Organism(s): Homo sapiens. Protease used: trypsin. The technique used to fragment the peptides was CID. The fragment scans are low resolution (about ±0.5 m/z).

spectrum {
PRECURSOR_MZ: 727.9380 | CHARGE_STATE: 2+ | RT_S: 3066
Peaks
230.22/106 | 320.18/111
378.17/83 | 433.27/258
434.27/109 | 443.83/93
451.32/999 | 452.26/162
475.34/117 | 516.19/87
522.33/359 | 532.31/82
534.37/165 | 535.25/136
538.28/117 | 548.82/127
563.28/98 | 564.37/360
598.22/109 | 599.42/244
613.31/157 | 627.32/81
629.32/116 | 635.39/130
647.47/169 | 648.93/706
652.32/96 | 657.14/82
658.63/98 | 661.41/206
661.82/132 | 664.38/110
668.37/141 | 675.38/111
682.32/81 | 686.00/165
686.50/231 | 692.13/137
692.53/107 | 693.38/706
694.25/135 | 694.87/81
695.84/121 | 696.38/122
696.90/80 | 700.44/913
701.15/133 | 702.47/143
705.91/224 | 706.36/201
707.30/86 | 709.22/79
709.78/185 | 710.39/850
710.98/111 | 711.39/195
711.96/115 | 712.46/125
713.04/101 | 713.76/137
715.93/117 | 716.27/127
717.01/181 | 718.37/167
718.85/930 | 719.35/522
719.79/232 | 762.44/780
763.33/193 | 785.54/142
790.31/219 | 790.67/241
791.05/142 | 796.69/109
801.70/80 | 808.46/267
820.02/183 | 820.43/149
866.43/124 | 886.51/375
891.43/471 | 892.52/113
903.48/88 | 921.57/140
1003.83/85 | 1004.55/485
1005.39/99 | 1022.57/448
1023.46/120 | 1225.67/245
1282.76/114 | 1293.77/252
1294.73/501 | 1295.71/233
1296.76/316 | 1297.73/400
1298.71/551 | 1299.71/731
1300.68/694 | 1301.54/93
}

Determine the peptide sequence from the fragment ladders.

With m/z 727.9380 and charge 2+, the precursor has a neutral mass of 1453.861 Da.

For the y series, read from the C-terminus and start from water plus a proton (19.018):
y1 451.32: +432.30 = K(+304.21)
y2 564.37: +113.05 = L/I
y3 693.38: +129.01 = E
y4 808.46: +115.08 = D
y5 921.57: +113.11 = L/I
y6 1022.57: +101.00 = T
The gap from the last y ion to the whole peptide (MH+) is 432.30, which corresponds to Q with the terminal +304.21

Take a proton (1.007) as the start and read the b series from the N-terminus:
b1 433.27: +432.26 = Q with the terminal +304.21
b2 534.37: +101.10 = T
b3 647.47: +113.10 = L/I
b4 762.44: +114.97 = D
b5 891.43: +128.99 = E
b6 1004.55: +113.12 = L/I
Subtract the last b ion from the whole peptide (MH+, less water): 432.31 = K(+304.21)

Sequence matched: (+304.21)-QTLDELK(+304.21) (theoretical mass 1453.864 Da). The steps do not tell L from I, so the letters chosen there are not shown by the ladders.

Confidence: high
Annotation: y1 +K(+304.21) = 451.32 | y2 +L = 564.37 | y3 +E = 693.38 | y4 +D = 808.46 | y5 +L = 921.57 | y6 +T = 1022.57 | b1 +(+304.21)-Q = 433.27 | b2 +T = 534.37 | b3 +L = 647.47 | b4 +D = 762.44 | b5 +E = 891.43 | b6 +L = 1004.55 | y3-18 = 675.38 | b3-18 = 629.32 | prec-18^2 = 718.85 | y1 13C = 452.26 | y3 13C = 694.25 | b4 13C = 763.33 | b5 13C = 892.52 | b6 13C = 1005.39 | y6 13C = 1023.46